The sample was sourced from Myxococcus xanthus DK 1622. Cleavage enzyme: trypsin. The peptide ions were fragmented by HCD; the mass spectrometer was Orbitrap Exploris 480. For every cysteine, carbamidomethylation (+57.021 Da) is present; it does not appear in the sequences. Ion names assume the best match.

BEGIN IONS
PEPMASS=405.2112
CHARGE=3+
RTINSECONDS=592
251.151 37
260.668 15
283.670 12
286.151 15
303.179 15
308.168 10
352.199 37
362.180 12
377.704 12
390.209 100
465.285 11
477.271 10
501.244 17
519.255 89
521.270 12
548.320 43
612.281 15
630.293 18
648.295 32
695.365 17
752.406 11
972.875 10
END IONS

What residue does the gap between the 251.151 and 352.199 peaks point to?
Gap: 101.048 | Match: threonine (T) | Residue mass: 101.048

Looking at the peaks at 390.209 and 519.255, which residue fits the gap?
Delta = 129.046; match: glutamate (E) (residue mass 129.043).

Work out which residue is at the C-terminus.
R = arginine.

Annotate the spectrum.
y2+ +QR	303.179
y3+ +S	390.209
y4+ +E	519.255
y5+ +E	648.295
b2+ +LH	251.151
b3+ +T	352.199
b4+ +L	465.285
b5++ +T	283.670
b6+ +E	695.365
y2-NH3+	286.151
y4-H2O+	501.244
y5-H2O+	630.293
b5-H2O+	548.320

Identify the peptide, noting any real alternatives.
#1 LHTLTEESQR - 0.99

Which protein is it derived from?
Adventurous-gliding motility protein Z (aglZ, Q1D823), residues 990 to 999.

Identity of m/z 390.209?
It is y3+ at m/z 390.209: the last 3 residues (SQR), charge 1+.

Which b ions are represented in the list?
b2, b3, b4, b5 and b6.